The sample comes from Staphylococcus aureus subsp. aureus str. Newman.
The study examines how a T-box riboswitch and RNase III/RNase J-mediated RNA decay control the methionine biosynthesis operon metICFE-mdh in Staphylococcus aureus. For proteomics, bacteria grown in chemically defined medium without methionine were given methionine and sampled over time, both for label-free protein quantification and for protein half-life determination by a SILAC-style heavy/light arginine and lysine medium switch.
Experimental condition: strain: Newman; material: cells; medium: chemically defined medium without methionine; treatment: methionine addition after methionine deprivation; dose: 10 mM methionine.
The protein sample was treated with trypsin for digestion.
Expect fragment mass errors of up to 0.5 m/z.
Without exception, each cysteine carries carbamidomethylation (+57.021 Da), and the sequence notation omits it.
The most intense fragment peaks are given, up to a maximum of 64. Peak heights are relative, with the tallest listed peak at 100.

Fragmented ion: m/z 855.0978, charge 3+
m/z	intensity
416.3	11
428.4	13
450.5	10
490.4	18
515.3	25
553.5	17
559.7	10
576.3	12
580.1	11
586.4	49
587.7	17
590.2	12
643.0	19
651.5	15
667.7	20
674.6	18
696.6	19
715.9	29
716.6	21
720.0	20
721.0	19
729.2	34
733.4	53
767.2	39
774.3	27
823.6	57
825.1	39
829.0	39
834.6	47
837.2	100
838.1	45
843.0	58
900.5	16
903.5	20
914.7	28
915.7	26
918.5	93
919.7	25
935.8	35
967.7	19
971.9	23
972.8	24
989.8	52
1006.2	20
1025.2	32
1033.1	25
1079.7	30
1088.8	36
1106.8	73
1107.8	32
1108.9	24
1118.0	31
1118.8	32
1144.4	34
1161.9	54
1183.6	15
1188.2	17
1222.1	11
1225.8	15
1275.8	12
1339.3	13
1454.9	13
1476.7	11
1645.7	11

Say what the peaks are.
428.4 = y4, 515.3 = y5, 586.4 = y6, 733.4 = y7, 767.2 = b13++, 823.6 = b14++, 843.0 = b15-H2O++, 918.5 = y9, 989.8 = b17++, 1006.2 = y19-H2O++, 1025.2 = b18++, 1079.7 = y20++, 1088.8 = y11, 1118.0 = b20++, 1144.4 = y21++, 1161.9 = b21++, 1645.7 = b14

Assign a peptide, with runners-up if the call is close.
YIEETEAK(+8)FNELGIGQFASVSGR(+10), 99%

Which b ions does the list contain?
b13, b14, b17, b18, b20 and b21.